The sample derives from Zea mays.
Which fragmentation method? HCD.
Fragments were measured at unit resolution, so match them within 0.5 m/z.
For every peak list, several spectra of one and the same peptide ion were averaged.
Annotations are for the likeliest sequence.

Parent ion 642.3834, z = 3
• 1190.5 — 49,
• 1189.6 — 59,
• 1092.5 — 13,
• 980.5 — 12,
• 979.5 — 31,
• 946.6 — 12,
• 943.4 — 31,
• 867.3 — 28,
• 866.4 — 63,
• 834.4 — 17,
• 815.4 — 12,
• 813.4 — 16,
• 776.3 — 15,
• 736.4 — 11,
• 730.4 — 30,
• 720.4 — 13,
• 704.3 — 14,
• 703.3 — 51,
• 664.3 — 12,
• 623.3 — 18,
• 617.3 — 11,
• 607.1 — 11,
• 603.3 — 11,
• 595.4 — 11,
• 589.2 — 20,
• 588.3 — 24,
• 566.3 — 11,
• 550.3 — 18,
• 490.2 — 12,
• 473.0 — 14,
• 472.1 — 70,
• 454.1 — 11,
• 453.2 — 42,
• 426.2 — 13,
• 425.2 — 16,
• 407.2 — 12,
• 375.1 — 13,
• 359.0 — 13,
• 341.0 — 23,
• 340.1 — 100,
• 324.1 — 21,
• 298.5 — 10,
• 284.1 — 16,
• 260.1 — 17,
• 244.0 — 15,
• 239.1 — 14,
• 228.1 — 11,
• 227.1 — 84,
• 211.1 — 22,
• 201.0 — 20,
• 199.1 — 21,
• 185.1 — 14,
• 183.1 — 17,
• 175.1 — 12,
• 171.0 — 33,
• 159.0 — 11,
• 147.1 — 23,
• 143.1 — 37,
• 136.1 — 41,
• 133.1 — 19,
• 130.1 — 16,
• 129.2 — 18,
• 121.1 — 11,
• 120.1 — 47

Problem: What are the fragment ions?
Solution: 136.1 (Y immonium); 143.1 (a2); 147.1 (y1); 171.0 (b2); 260.1 (y2); 284.1 (b3); 490.2 (y8 2+); 588.3 (y5); 595.4 (y10 2+); 623.3 (b6); 703.3 (y6); 704.3 (y6 isotope); 736.4 (b7); 815.4 (b8-H2O); 866.4 (y7); 867.3 (y7 isotope); 946.6 (b9); 979.5 (y8); 980.5 (y8 isotope); 1092.5 (y9); 1189.6 (y10); 1190.5 (y10 isotope)

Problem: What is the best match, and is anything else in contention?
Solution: {"GLLPEILPLLYDQTVIK": 0.99}

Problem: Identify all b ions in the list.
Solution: b2, b3, b6, b7 and b9.

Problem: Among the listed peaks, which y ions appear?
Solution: y1, y2, y5, y6, y7, y8, y9 and y10.

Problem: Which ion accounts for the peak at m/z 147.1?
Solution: m/z 147.1: y1, the last residue (K), charge 1+.